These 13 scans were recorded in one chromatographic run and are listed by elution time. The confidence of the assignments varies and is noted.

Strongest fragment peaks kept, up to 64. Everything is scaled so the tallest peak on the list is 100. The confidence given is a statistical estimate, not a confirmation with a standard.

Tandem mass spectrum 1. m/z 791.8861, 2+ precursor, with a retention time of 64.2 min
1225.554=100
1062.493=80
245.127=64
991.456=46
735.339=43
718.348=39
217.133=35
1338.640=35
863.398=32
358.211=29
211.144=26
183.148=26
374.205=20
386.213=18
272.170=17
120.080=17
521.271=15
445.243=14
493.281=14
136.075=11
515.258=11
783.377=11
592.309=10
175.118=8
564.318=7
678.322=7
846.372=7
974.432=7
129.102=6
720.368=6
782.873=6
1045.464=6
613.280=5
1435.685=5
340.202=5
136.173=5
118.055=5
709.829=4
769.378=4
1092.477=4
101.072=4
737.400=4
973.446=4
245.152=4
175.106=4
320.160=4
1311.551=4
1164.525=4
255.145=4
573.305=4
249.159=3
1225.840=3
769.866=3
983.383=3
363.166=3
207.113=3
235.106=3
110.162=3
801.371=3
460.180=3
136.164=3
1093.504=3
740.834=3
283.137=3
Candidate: FPIYAQQGYENPR 99%
Elemental formula: C73H103N19O21 | Theoretical neutral mass: 1581.7576 Da | Mass error: +0.0 ppm | Organism: Marchantia polymorpha | Stretches of unproven order: none
Matched peaks: [(101.072, "immonium Q"), (120.080, "immonium F"), (136.075, "immonium Y"), (175.118, "y_1"), (183.148, "PI-CO internal"), (207.113, "YA-CO internal"), (211.144, "PI internal"), (217.133, "a_2"), (235.106, "YA internal"), (245.127, "b_2"), (255.145, "y_2-NH3"), (272.170, "y_2"), (340.202, "b_3-H2O"), (358.211, "b_3"), (363.166, "YAQ internal"), (374.205, "PIY internal"), (386.213, "y_3"), (445.243, "PIYA internal"), (493.281, "a_4"), (515.258, "y_4"), (521.271, "b_4"), (564.318, "a_5"), (573.305, "PIYAQ internal"), (592.309, "b_5"), (613.280, "y_10++"), (678.322, "y_5"), (709.829, "y_12-NH3++"), (718.348, "y_12++"), (720.368, "b_6"), (735.339, "y_6"), (782.873, "prec-H2O++"), (783.377, "prec-H2O++ iso1"), (846.372, "y_7-NH3"), (863.398, "y_7"), (973.446, "y_8-H2O"), (974.432, "y_8-NH3"), (991.456, "y_8"), (1045.464, "y_9-NH3"), (1062.493, "y_9"), (1225.554, "y_10"), (1338.640, "y_11"), (1435.685, "y_12")]

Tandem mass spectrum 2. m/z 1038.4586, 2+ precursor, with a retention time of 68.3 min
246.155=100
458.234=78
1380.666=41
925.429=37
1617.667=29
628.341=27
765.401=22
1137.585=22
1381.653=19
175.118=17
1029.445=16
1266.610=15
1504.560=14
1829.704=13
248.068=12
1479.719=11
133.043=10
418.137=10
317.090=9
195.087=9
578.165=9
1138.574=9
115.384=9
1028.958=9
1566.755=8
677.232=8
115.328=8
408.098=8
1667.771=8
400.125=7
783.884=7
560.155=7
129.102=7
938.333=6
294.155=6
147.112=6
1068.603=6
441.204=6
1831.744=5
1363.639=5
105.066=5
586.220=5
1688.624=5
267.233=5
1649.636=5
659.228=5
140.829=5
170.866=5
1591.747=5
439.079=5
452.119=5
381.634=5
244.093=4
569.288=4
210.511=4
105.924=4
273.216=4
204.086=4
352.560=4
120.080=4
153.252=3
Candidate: SC(cam)C(cam)TSVNEVIC(cam)HGIPDAR with an M+1 precursor 99%
Elemental formula: C82H135N27O30S3 | Theoretical neutral mass: 2073.9030 Da | Organism: Marchantia polymorpha | Stretches of unproven order: S1-C2, V9-I10, G13-I14, P15-D16
Matched peaks: [(133.043, "immonium C(cam)"), (175.118, "y_1"), (195.087, "HG internal"), (244.093, "NE internal"), (246.155, "y_2"), (248.068, "b_2"), (408.098, "b_3"), (441.204, "y_4-NH3"), (458.234, "y_4"), (569.288, "y_10++"), (578.165, "b_5-H2O"), (628.341, "y_6"), (677.232, "b_6-H2O"), (765.401, "y_7"), (783.884, "y_14++"), (925.429, "y_8"), (938.333, "b_8"), (1028.958, "prec-H2O++"), (1029.445, "prec-NH3++"), (1137.585, "y_10"), (1266.610, "y_11"), (1363.639, "y_12-NH3"), (1380.666, "y_12"), (1479.719, "y_13"), (1566.755, "y_14"), (1617.667, "b_14")]

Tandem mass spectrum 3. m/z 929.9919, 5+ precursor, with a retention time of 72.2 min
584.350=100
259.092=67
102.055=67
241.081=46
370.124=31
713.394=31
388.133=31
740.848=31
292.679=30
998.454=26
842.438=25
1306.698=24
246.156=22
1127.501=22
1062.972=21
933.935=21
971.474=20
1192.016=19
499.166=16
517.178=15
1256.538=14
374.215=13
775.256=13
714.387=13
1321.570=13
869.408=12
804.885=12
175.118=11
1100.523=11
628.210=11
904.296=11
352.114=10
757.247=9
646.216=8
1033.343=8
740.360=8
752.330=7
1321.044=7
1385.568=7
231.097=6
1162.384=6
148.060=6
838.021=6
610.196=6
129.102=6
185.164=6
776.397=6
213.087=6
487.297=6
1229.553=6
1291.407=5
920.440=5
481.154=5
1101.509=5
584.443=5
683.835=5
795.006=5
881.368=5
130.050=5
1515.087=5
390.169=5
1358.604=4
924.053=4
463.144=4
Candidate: VLKEEDKHEEELEEEEEEEEEEEEEEEEEEEEPLQAR with an M+2 precursor 99%
Elemental formula: C189H287N45O91 | Theoretical neutral mass: 4642.9213 Da | Organism: Marchantia polymorpha | Stretches of unproven order: V1-E11
Matched peaks: [(102.055, "immonium E"), (175.118, "y_1"), (185.164, "a_2"), (231.097, "EE-CO internal"), (241.081, "EE-H2O internal"), (246.156, "y_2"), (259.092, "EE internal"), (292.679, "y_5++"), (370.124, "EEE-H2O internal"), (374.215, "y_3"), (388.133, "EEE internal"), (487.297, "y_4"), (517.178, "EEEE internal"), (584.350, "y_5"), (683.835, "b_11++"), (713.394, "y_6"), (740.360, "b_12++"), (795.006, "b_19+++"), (804.885, "b_13++"), (838.021, "b_20+++"), (842.438, "y_7"), (869.408, "b_14++"), (924.053, "b_22+++"), (933.935, "b_15++"), (971.474, "y_8"), (998.454, "b_16++"), (1062.972, "b_17++"), (1100.523, "y_9"), (1127.501, "b_18++"), (1192.016, "b_19++"), (1229.553, "y_10"), (1256.538, "b_20++"), (1321.044, "b_21++"), (1358.604, "y_11"), (1385.568, "b_22++")]

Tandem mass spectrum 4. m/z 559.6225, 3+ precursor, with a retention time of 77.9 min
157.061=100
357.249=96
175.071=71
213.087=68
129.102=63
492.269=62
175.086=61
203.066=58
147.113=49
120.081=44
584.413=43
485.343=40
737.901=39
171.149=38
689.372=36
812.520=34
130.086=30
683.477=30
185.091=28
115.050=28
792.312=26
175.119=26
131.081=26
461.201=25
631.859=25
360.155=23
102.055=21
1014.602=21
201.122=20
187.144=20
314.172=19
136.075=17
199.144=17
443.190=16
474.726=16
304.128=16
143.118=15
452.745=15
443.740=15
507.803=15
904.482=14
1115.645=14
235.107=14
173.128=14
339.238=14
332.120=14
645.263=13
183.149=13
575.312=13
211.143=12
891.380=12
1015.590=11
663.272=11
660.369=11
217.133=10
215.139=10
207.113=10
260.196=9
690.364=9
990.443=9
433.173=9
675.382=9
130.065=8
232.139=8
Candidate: SDPDFTW(ox)EVVKPLK 90%
Elemental formula: C78H117N17O24 | Theoretical neutral mass: 1675.8457 Da | Mass error: -0.0 ppm | Organism: Marchantia polymorpha | Stretches of unproven order: S1-D2
Matched peaks: [(102.055, "immonium E"), (120.081, "immonium F"), (129.102, "y_1-H2O"), (130.086, "y_1-NH3"), (147.113, "y_1"), (171.149, "VV-CO internal"), (175.071, "a_2"), (183.149, "PL-CO internal"), (185.091, "DP-CO internal"), (199.144, "VV internal"), (203.066, "b_2"), (211.143, "PL internal"), (213.087, "DP internal"), (260.196, "y_2"), (304.128, "TW(ox) internal"), (339.238, "y_3-H2O"), (357.249, "y_3"), (360.155, "PDF internal"), (433.173, "TW(ox)E internal"), (461.201, "PDFT internal"), (485.343, "y_4"), (492.269, "y_12+++"), (507.803, "y_8++"), (584.413, "y_5"), (631.859, "y_10++"), (663.272, "PDFTW(ox) internal"), (683.477, "y_6"), (689.372, "y_11++"), (737.901, "y_12++"), (792.312, "PDFTW(ox)E internal"), (812.520, "y_7"), (1014.602, "y_8"), (1115.645, "y_9")]

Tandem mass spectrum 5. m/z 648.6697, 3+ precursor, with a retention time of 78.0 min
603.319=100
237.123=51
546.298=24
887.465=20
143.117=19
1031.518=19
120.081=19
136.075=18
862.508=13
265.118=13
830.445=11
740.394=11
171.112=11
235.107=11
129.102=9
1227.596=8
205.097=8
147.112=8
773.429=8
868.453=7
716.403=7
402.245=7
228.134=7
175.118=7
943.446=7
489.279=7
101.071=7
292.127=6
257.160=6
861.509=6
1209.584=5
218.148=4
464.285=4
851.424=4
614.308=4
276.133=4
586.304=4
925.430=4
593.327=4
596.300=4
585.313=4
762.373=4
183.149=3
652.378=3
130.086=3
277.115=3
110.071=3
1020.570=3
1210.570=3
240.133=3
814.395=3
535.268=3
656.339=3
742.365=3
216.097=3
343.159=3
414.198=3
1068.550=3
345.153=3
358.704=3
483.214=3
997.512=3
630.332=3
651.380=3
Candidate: GLGDASLQSGGLGGGLGGSGGLR with an M+1 precursor 99%
Elemental formula: C79H135N27O30 | Theoretical neutral mass: 1941.9868 Da | Organism: Marchantia polymorpha | Stretches of unproven order: G1-L2, S6-L7, S9-G11, G20-L22
Matched peaks: [(101.071, "immonium Q"), (143.117, "a_2"), (171.112, "b_2"), (175.118, "y_1"), (216.097, "QS internal"), (228.134, "b_3"), (343.159, "b_4"), (358.704, "y_8++"), (402.245, "y_4"), (414.198, "b_5"), (483.214, "b_6-H2O"), (489.279, "y_5"), (546.298, "y_6"), (585.313, "y_7-H2O"), (596.300, "b_7-H2O"), (603.319, "y_7"), (614.308, "b_7"), (656.339, "y_16-H2O++"), (716.403, "y_8"), (742.365, "b_8"), (773.429, "y_9"), (830.445, "y_10"), (887.465, "y_11"), (925.430, "b_11-H2O"), (943.446, "b_11"), (1209.584, "b_15-H2O"), (1210.570, "b_15-NH3"), (1227.596, "b_15")]

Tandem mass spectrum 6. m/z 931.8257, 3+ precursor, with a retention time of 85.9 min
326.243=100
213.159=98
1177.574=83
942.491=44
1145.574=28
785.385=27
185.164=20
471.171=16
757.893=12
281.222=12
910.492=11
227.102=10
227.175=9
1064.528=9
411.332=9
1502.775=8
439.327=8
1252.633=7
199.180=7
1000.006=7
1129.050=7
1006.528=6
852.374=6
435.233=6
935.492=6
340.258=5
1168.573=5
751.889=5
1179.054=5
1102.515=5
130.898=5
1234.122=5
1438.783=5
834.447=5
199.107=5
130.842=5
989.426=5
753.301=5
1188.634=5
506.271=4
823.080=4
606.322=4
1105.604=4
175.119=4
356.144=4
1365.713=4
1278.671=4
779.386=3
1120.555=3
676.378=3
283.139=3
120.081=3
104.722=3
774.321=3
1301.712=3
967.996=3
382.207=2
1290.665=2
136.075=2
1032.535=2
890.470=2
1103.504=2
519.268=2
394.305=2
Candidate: VLLLPEEDPNAVHIM(ox)VATGTGIAPYR with an M+1 precursor 99%
Elemental formula: C125H202N32O38S | Theoretical neutral mass: 2791.4579 Da | Stretches of unproven order: V1-L2, P9-V12, V16-A17, G19-T20, G21-I22, P24-Y25
Matched peaks: [(136.075, "immonium Y"), (175.119, "y_1"), (185.164, "a_2"), (199.107, "PE-CO internal"), (199.180, "LL-CO internal"), (213.159, "b_2"), (227.102, "PE internal"), (227.175, "LL internal"), (283.139, "PNA internal"), (326.243, "b_3"), (340.258, "LLL internal"), (356.144, "PEE internal"), (382.207, "PNAV internal"), (411.332, "a_4"), (435.233, "y_3"), (439.327, "b_4"), (471.171, "PEED internal"), (506.271, "y_4"), (519.268, "PNAVH internal"), (676.378, "y_6"), (751.889, "y_14++"), (823.080, "y_23+++"), (834.447, "y_8"), (910.492, "y_18-CH4SO++"), (935.492, "y_9"), (942.491, "y_18++"), (1000.006, "y_19++"), (1064.528, "y_20++"), (1105.604, "y_11"), (1129.050, "y_21++"), (1145.574, "y_22-CH4SO++"), (1168.573, "y_22-H2O++"), (1177.574, "y_22++"), (1188.634, "y_12-CH4SO"), (1234.122, "y_23++"), (1252.633, "y_12"), (1290.665, "y_24++"), (1301.712, "y_13-CH4SO"), (1365.713, "y_13"), (1438.783, "y_14-CH4SO"), (1502.775, "y_14")]

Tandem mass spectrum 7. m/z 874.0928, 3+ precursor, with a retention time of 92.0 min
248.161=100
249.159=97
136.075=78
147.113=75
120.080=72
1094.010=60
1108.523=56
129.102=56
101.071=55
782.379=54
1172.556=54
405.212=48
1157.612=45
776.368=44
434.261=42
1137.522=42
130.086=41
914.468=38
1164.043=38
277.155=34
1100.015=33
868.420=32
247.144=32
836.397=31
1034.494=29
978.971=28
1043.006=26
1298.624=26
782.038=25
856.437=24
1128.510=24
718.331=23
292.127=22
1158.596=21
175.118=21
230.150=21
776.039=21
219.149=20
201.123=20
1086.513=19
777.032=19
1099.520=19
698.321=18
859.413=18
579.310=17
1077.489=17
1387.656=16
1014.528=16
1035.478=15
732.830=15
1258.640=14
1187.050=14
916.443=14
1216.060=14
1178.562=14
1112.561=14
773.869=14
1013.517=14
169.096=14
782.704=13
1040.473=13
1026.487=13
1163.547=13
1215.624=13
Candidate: LYQMQETGTLLFPAINVNDSVTK + a calcium ion in place of two protons (+37.947 Da) (site open) 40%
Matched peaks: [(101.071, "immonium Q"), (120.080, "immonium F"), (129.102, "y_1-H2O"), (130.086, "y_1-NH3"), (136.075, "immonium Y"), (147.113, "y_1"), (169.096, "PA internal"), (201.123, "VT internal"), (230.150, "y_2-H2O"), (248.161, "y_2"), (249.159, "a_2"), (277.155, "b_2"), (292.127, "YQ internal"), (405.212, "b_3"), (434.261, "y_4"), (579.310, "y_11++"), (782.038, "y_21+++"), (782.379, "y_21+++ iso1"), (836.397, "y_22+++"), (859.413, "y_8-NH3"), (868.420, "prec-NH3+++"), (978.971, "y_18++"), (1034.494, "y_19-NH3++"), (1043.006, "y_19++"), (1099.520, "y_20-H2O++"), (1100.015, "y_20-NH3++"), (1108.523, "y_20++"), (1157.612, "y_11"), (1163.547, "y_21-H2O++"), (1164.043, "y_21-NH3++"), (1172.556, "y_21++")]

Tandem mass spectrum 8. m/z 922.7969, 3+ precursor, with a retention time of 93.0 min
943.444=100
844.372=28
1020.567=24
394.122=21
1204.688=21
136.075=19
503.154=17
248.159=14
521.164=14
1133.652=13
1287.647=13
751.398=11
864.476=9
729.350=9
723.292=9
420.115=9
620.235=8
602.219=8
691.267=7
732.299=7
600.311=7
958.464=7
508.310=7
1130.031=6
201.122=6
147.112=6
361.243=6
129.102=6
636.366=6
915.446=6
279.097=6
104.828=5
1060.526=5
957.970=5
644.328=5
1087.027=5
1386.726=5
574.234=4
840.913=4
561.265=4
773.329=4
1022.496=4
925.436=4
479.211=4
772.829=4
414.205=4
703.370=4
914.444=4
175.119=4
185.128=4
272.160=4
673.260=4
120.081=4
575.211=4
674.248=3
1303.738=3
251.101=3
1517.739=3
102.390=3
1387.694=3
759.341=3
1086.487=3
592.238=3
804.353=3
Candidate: RQESVEDVPC(triox)GNTVALVGLDQFITK 85%
Elemental formula: C117H192N32O43S | Theoretical neutral mass: 2765.3542 Da | Mass error: +5.3 ppm | Organism: Marchantia polymorpha | Stretches of unproven order: R1-E3, S4-V5, P9-T13, V17-G18
Matched peaks: [(120.081, "immonium F"), (129.102, "y_1-H2O"), (147.112, "y_1"), (185.128, "AL internal"), (201.122, "TV internal"), (248.159, "y_2"), (272.160, "TVA internal"), (361.243, "y_3"), (414.205, "b_3"), (420.115, "PC(triox)GN internal"), (508.310, "y_4"), (521.164, "PC(triox)GNT internal"), (600.311, "b_5"), (620.235, "PC(triox)GNTV internal"), (636.366, "y_5"), (673.260, "b_12-NH3++"), (723.292, "b_13-H2O++"), (729.350, "b_6"), (732.299, "b_13++"), (751.398, "y_6"), (772.829, "b_14-H2O++"), (773.329, "b_14-NH3++"), (844.372, "b_7"), (864.476, "y_7"), (915.446, "a_8"), (925.436, "b_8-H2O"), (943.444, "b_8"), (1020.567, "y_9"), (1022.496, "b_9-H2O"), (1130.031, "b_21++"), (1133.652, "y_10"), (1204.688, "y_11"), (1303.738, "y_12")]

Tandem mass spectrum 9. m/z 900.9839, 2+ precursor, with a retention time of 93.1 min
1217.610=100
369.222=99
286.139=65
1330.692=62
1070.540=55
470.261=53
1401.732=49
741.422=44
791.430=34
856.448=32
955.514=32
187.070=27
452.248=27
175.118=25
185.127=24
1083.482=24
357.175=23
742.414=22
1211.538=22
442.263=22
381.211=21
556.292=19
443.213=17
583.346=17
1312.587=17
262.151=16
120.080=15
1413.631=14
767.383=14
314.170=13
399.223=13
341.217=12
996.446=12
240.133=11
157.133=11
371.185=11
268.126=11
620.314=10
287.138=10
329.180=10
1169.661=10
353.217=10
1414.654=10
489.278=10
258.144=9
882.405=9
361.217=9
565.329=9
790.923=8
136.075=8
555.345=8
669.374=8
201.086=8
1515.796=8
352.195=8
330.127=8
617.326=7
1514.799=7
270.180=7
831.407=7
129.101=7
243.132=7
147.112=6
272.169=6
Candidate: EGVIALFDVDGTLTPPR with an M+1 precursor 99%
Elemental formula: C81H130N20O26 | Theoretical neutral mass: 1798.9465 Da | Stretches of unproven order: E1-G2, G11-T12
Matched peaks: [(120.080, "immonium F"), (157.133, "IA-CO internal"), (175.118, "y_1"), (185.127, "IA internal"), (187.070, "b_2"), (258.144, "a_3"), (268.126, "b_3-H2O"), (270.180, "GVI internal"), (272.169, "y_2"), (286.139, "b_3"), (330.127, "DVD internal"), (341.217, "GVIA internal"), (352.195, "y_3-NH3"), (369.222, "y_3"), (381.211, "b_4-H2O"), (399.223, "b_4"), (442.263, "a_5"), (452.248, "b_5-H2O"), (470.261, "b_5"), (555.345, "a_6"), (565.329, "b_6-H2O"), (583.346, "b_6"), (741.422, "y_7"), (856.448, "y_8"), (955.514, "y_9"), (1070.540, "y_10"), (1217.610, "b_12"), (1330.692, "b_13"), (1401.732, "y_13"), (1514.799, "y_14"), (1515.796, "y_14 iso1")]

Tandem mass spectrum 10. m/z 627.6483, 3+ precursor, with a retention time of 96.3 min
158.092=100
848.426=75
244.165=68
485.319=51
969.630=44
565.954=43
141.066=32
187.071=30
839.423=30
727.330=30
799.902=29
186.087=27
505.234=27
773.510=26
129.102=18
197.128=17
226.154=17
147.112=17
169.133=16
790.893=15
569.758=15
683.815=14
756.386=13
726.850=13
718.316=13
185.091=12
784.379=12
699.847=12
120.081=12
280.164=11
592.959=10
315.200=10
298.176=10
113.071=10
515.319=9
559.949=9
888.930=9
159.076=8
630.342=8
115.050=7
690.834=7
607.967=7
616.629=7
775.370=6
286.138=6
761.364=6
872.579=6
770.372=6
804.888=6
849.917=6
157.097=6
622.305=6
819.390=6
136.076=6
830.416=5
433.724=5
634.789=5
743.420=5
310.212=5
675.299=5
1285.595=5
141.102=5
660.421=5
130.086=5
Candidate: NAPSIIFIDEIDSIAPK and a calcium ion in place of two protons (+37.947 Da), position not fixed by the fragments 90%
Matched peaks: [(120.081, "immonium F"), (129.102, "y_1-H2O"), (130.086, "y_1-NH3"), (147.112, "y_1"), (157.097, "PS-CO internal"), (158.092, "a_2"), (185.091, "PS internal"), (186.087, "b_2"), (226.154, "y_2-H2O"), (244.165, "y_2"), (298.176, "y_3-NH3"), (315.200, "y_3"), (515.319, "y_5"), (565.954, "y_15+++"), (630.342, "y_6"), (634.789, "y_11-NH3++"), (690.834, "y_12-H2O++"), (699.847, "y_12++"), (756.386, "y_13++"), (790.893, "y_14-H2O++"), (799.902, "y_14++"), (839.423, "y_15-H2O++"), (848.426, "y_15++"), (1285.595, "y_11")]

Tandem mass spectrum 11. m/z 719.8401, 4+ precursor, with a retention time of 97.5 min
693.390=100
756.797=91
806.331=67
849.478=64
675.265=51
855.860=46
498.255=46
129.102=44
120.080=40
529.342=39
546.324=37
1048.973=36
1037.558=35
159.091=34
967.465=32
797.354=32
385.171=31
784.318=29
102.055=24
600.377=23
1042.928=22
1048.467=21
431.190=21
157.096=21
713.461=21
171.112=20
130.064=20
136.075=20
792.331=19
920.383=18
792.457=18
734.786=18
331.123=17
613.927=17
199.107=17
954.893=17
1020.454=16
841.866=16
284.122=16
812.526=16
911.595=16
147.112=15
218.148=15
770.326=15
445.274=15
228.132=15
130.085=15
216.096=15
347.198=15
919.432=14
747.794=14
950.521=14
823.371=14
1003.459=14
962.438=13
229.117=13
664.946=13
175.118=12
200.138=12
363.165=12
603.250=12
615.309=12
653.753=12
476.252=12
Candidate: TPADIPWGDSGVDYVVESTGVFTNIAK and a potassium ion in place of a proton (+37.956 Da), position not fixed by the fragments 90%
Organism: Marchantia polymorpha
Matched peaks: [(102.055, "immonium E"), (120.080, "immonium F"), (129.102, "y_1-H2O"), (130.085, "y_1-NH3"), (136.075, "immonium Y"), (147.112, "y_1"), (159.091, "immonium W"), (171.112, "a_2"), (199.107, "b_2"), (200.138, "y_2-H2O"), (218.148, "y_2"), (284.122, "PAD internal"), (347.198, "y_6++"), (363.165, "FTN internal"), (385.171, "b_4"), (445.274, "y_4"), (498.255, "b_5"), (546.324, "y_5"), (693.390, "y_6"), (792.457, "y_7"), (849.478, "y_8"), (950.521, "y_9"), (1037.558, "y_10"), (1048.467, "y_20++"), (1048.973, "y_20++ iso1")]

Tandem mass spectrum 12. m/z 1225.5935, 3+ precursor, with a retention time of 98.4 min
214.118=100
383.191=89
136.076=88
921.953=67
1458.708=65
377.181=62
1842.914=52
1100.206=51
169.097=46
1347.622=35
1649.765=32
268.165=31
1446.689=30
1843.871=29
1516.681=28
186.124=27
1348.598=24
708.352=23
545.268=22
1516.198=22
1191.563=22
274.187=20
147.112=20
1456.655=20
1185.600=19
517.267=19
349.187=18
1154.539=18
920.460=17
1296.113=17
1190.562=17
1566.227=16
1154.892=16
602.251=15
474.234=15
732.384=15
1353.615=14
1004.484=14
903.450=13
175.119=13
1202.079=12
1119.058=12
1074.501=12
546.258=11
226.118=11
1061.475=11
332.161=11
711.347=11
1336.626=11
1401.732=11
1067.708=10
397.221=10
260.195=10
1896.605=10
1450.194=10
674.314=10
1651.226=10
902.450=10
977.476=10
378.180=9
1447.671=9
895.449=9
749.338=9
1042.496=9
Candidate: (carb)-GIYPAVDPLDSTSTMLQPWIVGEEHYETAQGVK 40%
Matched peaks: [(136.076, "immonium Y"), (147.112, "y_1"), (169.097, "PA internal"), (186.124, "a_2"), (214.118, "b_2"), (226.118, "QP internal"), (268.165, "PAV internal"), (332.161, "YPA internal"), (349.187, "a_3"), (377.181, "b_3"), (383.191, "PAVD internal"), (397.221, "PWI internal"), (474.234, "b_4"), (545.268, "b_5"), (674.314, "y_12++"), (732.384, "y_7"), (895.449, "y_8"), (921.953, "y_16++"), (977.476, "y_17-NH3++"), (1100.206, "y_30+++"), (1202.079, "y_21++"), (1296.113, "y_23++"), (1347.622, "y_12"), (1353.615, "y_24++"), (1446.689, "y_13"), (1450.194, "y_26-NH3++"), (1458.708, "y_26++"), (1516.198, "y_27++"), (1842.914, "y_16")]

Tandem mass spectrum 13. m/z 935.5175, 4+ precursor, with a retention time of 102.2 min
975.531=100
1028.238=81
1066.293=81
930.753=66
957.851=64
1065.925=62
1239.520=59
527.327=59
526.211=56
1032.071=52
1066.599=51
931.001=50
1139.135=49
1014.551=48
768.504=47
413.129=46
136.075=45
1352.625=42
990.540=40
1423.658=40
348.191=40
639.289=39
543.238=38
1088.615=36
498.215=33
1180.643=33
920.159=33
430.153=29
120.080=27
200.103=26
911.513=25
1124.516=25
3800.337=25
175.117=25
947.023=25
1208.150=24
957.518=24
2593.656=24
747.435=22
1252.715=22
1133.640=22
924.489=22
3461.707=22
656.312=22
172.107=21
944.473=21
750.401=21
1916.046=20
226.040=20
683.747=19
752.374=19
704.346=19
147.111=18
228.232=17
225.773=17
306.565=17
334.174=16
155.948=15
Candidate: QADDIILVIDEVHTLIGAGAAEGAIDAANILKPALAR with an M+1 precursor 90%
Elemental formula: C165H277N45O53 | Theoretical neutral mass: 3737.0363 Da | Stretches of unproven order: Q1-A2, I9-H13, G19-E22, G23-I25, D26-I30, L31-K32, P33-A36
Matched peaks: [(172.107, "a_2"), (175.117, "y_1"), (200.103, "b_2"), (413.129, "b_4-NH3"), (430.153, "b_4"), (526.211, "b_5-NH3"), (527.327, "y_5"), (543.238, "b_5"), (639.289, "b_6-NH3"), (656.312, "b_6"), (747.435, "y_15++"), (752.374, "b_7-NH3"), (768.504, "y_7"), (911.513, "y_19++"), (930.753, "prec-H2O++++"), (931.001, "prec-NH3++++"), (947.023, "y_20++"), (957.518, "y_29+++"), (957.851, "y_29+++ iso1"), (975.531, "y_21++"), (990.540, "y_30+++"), (1028.238, "y_31+++"), (1032.071, "y_22++"), (1065.925, "y_32+++"), (1088.615, "y_23++"), (1139.135, "y_24++"), (1252.715, "y_12")]

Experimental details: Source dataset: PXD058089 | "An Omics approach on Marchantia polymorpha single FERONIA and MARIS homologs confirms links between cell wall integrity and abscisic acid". Source species: Marchantia polymorpha. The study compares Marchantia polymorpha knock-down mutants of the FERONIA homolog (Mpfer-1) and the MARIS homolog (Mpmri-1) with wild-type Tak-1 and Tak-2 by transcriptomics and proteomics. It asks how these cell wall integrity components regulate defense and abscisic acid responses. Sample conditions: run type: fraction series; material: thallus with rhizoids; pooled conditions: Tak-1, Tak-2, Mpfer-1, Mpmri-1; extract: strong cation exchange fractionation; fraction: SCX fraction 7. Proteolytic enzyme: trypsin. How were the spectra acquired? On Q Exactive Plus, using HCD.